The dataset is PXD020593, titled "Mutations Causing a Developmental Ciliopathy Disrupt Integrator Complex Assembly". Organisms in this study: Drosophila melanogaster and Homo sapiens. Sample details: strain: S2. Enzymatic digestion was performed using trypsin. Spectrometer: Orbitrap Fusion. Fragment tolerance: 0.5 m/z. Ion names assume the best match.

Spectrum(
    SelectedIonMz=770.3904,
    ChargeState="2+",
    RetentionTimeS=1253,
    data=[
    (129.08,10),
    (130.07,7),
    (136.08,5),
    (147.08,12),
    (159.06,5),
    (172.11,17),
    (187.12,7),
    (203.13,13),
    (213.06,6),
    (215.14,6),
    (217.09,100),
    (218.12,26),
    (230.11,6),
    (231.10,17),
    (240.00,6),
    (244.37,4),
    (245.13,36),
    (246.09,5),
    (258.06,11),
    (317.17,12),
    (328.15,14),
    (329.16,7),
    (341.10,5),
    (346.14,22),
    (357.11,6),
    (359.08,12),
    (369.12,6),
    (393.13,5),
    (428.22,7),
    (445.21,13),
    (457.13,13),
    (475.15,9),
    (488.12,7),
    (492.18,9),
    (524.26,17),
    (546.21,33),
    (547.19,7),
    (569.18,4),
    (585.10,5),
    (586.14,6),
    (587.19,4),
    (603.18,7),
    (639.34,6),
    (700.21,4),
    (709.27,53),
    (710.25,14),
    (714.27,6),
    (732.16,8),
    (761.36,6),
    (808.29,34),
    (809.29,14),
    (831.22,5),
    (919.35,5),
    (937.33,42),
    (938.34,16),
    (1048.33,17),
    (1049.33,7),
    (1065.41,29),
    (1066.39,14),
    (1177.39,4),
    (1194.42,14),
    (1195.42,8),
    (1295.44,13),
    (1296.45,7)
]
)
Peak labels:
129.08 → y1-H2O
136.08 → Y immonium
147.08 → y1
217.09 → a2
245.13 → b2
317.17 → y3
328.15 → b3-H2O
346.14 → b3
428.22 → y4-NH3
445.21 → y4
457.13 → b4-H2O
475.15 → b4
524.26 → y9-H2O++
546.21 → y5
547.19 → y5 isotope
585.10 → b5-H2O
586.14 → b5-NH3
603.18 → b5
709.27 → y6
710.25 → y6 isotope
714.27 → b6-H2O
732.16 → b6
761.36 → parent-H2O++
808.29 → y7
809.29 → y7 isotope
831.22 → b7
919.35 → y8-H2O
937.33 → y8
938.34 → y8 isotope
1048.33 → y9-NH3
1049.33 → y9-NH3 isotope
1065.41 → y9
1066.39 → y9 isotope
1177.39 → y10-NH3
1194.42 → y10
1295.44 → y11
1296.45 → y11 isotope
Plausible peptides: {"MLTEQEVYTQVAK": "99%"}
Chemical formula: C67H110N16O23S
Monoisotopic mass: 1538.7650 Da
Mass error: +0.8 ppm
Bond coverage: 10 of 12
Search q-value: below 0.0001
Protein: Paired amphipathic helix protein Sin3a (Sin3A, A0A0B4K765)
Residues the ladder does not order: M1-L2, V11-A12